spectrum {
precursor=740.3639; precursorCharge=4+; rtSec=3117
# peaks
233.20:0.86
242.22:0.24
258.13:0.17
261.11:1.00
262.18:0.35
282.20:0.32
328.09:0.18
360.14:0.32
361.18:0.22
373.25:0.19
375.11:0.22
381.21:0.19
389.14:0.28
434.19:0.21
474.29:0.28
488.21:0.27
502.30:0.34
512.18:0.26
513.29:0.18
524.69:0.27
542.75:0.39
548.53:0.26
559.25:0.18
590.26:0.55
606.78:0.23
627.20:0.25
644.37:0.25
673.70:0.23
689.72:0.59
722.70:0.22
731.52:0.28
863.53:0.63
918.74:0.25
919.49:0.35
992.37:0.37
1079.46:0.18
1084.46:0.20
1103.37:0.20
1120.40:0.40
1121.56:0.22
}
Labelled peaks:
y3+ 375.11
y4+ 512.18
y5+ 627.20
y8+ 1084.46
y8++ 542.75
y23+++ 918.74
b4+ 373.25
Candidates, best first:
- GFPAIVFQHEIDHLNGVM(ox)FYDHIDK 90%
Modifications: oxidation on M18; Elemental formula: C137H196N34O38S; Monoisotopic mass: 2957.4170 Da; Share of listed intensity explained: 14%; Bonds covered: 6 of 24; Protein match: Peptide deformylase 2 (defB, Q45495); Residues whose order the peaks leave open: G1-F2, P3-A4, I5-V17, M18-Y20, I23-K25

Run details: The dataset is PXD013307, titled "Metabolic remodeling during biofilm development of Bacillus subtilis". The sample was taken from Bacillus subtilis subsp. subtilis NCIB 3610 = ATCC 6051 = DSM 10. For digestion, trypsin was used. Fragmentation method: HCD. Low-resolution MS/MS; allow 0.5 m/z on fragment masses.